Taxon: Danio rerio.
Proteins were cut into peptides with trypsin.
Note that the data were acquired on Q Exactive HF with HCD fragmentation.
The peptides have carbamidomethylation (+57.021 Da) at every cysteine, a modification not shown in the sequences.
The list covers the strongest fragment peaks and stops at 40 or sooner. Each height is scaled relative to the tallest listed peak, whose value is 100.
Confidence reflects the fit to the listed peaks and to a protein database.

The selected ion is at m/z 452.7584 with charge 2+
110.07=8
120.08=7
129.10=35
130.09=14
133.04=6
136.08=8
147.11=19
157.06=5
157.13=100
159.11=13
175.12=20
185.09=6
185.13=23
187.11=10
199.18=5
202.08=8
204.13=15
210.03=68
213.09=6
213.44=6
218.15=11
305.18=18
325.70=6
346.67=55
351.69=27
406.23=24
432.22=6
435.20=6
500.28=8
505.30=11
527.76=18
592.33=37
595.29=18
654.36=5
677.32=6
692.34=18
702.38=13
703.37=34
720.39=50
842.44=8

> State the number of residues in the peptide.
The peptide has 9 residues.

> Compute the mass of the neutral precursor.
Mass (neutral) 903.502 Da, computed as (m/z − 1.00728) × 2.

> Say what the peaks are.
y1+ 147.11
y2+ 204.13
y3+ 305.18
y4+ 406.23
y5+ 505.30
y6+ 592.33
y7+ 720.39
b2+ 185.13
y1-H2O+ 129.10
y1-NH3+ 130.09
y2-NH3+ 187.11
y7-H2O+ 702.38
y7-NH3+ 703.37
y7-H2O++ 351.69
a2+ 157.13

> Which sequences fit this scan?
AIQSVTTGK
ID confidence: 99%
Close rivals: n/a